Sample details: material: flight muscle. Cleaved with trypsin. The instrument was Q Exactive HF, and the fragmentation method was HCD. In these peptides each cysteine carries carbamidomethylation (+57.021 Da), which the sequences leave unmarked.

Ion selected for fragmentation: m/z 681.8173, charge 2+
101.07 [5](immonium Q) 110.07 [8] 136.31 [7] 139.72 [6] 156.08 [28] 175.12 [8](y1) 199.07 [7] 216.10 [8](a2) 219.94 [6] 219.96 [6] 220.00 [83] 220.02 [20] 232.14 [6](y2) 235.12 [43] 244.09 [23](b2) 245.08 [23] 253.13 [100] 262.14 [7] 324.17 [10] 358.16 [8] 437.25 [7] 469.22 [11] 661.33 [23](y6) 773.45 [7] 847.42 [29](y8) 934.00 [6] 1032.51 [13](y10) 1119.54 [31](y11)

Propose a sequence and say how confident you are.
NESGQSVAQTEGR
Probability: 99%
Lower-ranked matches: none

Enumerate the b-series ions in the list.
b2.

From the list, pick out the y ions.
y1, y2, y6, y8, y10 and y11.